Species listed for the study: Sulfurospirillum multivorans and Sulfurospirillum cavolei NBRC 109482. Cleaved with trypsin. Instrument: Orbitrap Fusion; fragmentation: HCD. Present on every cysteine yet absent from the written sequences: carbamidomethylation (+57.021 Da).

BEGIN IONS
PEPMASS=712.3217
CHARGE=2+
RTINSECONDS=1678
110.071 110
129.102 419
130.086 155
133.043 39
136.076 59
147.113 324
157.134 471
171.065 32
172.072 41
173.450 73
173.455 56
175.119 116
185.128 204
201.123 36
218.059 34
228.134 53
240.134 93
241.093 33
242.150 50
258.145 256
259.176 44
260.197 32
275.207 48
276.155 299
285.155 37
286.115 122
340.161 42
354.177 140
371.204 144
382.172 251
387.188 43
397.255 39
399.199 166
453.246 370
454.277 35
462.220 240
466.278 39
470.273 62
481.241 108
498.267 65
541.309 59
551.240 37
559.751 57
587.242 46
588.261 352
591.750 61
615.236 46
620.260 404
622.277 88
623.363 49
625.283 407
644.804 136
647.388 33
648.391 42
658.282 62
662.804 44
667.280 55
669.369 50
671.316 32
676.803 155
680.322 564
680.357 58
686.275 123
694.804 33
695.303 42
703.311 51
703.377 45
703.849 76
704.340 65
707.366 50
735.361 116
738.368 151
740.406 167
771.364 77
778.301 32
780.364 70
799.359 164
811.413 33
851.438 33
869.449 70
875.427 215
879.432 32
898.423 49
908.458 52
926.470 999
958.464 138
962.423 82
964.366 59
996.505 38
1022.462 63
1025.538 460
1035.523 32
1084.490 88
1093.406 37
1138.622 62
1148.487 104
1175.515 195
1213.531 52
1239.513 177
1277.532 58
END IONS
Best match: ALGCM(+15.99)HIYGEEK [99%]
Calculated monoisotopic mass: 1422.6272 Da; Bond coverage: 10 of 11; Species: Sulfurospirillum multivorans
Peak annotations: y1 at 147.113; y2 at 276.155; y4 at 462.220; y5 at 625.283; y6 at 738.368; y7 at 875.427; y8 at 1022.462; y9 2+ at 591.750; y10 at 1239.513; y10 2+ at 620.260; y11 2+ at 676.803; b2 at 185.128; b3 at 242.150; b6 at 686.275; b7 at 799.359; b8 at 962.423; b10 at 1148.487; b11 at 1277.532; y1-H2O at 129.102; y1-NH3 at 130.086; y2-H2O at 258.145; y3-H2O at 387.188; y8-CH4SO at 958.464; y9-CH4SO 2+ at 559.751; y10-CH4SO at 1175.515; y10-CH4SO 2+ at 588.261; y11-CH4SO 2+ at 644.804; b6-CH4SO at 622.277; b7-CH4SO at 735.361; b8-CH4SO at 898.423; b10-CH4SO at 1084.490; b11-CH4SO at 1213.531; a2 at 157.134; a6 at 658.282; a7 at 771.364; p-CH4SO 2+ at 680.322; p-H2O 2+ at 703.311; imm H at 110.071; imm C(cam) at 133.043; imm Y at 136.076